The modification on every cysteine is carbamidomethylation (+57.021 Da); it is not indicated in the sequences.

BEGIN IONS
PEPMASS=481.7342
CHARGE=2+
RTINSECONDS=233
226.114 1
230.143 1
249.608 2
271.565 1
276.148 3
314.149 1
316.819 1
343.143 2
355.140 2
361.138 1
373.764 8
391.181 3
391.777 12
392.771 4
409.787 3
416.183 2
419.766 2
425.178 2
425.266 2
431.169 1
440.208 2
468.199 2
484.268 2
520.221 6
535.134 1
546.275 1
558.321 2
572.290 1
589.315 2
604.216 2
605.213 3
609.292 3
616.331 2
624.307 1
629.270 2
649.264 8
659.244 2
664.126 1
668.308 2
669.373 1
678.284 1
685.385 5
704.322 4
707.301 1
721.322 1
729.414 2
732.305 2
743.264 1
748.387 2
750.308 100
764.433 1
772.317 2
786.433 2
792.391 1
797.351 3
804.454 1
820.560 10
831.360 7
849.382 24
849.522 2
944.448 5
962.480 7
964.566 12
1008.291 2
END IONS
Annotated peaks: {"y3+ +DEK": 391.181, "y4+ +E": 520.221, "y5+ +E": 649.264, "y6+ +T": 750.308, "y7+ +V": 849.382, "b5+": 572.290, "y6-H2O+": 732.305, "y7-H2O+": 831.360, "y7-H2O++": 416.183}
Assignment: IVTEEDEK, near certain, 99%
Modifications: none
Monoisotopic mass: 961.4604 Da
Precursor mass error: -6.8 ppm
Bond coverage: 5 of 7
Organism: Periconia digitata
Order not fixed by the main ion series: D6-K8

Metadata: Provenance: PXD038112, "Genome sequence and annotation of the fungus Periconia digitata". Sample organism: Periconia digitata. The sample: strain: Y3 (CNCM I-4278); material: mycelium. The digestion used trypsin. Measurements were performed with timsTOF Pro as the instrument.